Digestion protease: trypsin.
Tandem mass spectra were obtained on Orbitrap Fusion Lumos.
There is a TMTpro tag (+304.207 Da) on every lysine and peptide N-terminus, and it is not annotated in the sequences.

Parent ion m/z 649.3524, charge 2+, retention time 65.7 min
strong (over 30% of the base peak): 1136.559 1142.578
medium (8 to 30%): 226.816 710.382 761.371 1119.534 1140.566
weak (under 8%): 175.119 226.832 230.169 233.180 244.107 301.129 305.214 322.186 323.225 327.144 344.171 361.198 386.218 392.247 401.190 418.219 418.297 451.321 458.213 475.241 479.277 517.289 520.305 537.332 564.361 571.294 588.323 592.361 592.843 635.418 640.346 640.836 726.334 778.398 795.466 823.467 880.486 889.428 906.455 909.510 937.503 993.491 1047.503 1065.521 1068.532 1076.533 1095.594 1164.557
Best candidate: SQW(kyn)LGGWR (prob. 0.90)
Formula: C53[13C]7H89N15[15N]2O15; Theoretical neutral mass: 1296.6900 Da; Precursor error: +0.2 ppm; Matched intensity: 27%; Bonds covered: 7 of 7; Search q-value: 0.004; Residues the ladder does not order: none
Labelled peaks: {"y1": 175.12, "y2": 361.20, "y3": 418.22, "y4": 475.24, "y5": 588.32, "y6": 778.40, "y7": 906.46, "b1": 392.25, "b2": 520.31, "b3": 710.38, "b4": 823.47, "b5": 880.49, "b6": 937.50, "y2-NH3": 344.17, "y3-NH3": 401.19, "y4-NH3": 458.21, "y5-NH3": 571.29, "y6-NH3": 761.37, "y7-NH3": 889.43, "a4": 795.47, "a6": 909.51, "prec-H2O++": 640.35, "prec-NH3++": 640.84, "GGW internal": 301.13, "whole tag": 305.21}